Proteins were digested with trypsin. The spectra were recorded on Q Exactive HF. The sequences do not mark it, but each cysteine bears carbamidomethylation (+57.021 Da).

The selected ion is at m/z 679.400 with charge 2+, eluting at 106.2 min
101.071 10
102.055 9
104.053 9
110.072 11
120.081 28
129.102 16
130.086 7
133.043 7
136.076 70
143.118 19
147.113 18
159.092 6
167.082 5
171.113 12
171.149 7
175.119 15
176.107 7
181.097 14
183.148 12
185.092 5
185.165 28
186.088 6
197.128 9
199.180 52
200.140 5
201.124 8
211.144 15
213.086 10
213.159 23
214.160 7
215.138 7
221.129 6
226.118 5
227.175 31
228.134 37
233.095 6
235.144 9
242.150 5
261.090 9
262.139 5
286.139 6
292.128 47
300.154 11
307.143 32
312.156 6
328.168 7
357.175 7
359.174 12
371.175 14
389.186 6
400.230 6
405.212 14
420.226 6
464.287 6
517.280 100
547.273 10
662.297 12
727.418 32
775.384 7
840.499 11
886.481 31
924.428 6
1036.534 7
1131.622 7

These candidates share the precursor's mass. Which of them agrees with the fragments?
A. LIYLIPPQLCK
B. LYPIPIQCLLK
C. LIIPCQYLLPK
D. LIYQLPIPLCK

Option D: LIYQLPIPLCK. Ion matches (b and y): 5 for A, 1 for B, 3 for C and 8 for D.

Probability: 99%
Explained peaks:
| m/z | ion |
|---|---|
| 101.07 | immonium Q |
| 129.10 | y1-H2O |
| 130.09 | y1-NH3 |
| 133.04 | immonium C(cam) |
| 136.08 | immonium Y |
| 147.11 | y1 |
| 199.18 | a2 |
| 227.18 | b2 |
| 307.14 | y2 |
| 371.18 | internal PLC |
| 405.21 | internal IYQ |
| 420.23 | y3 |
| 517.28 | y4 |
| 727.42 | y6 |
| 840.50 | y7 |
| 1131.62 | y9 |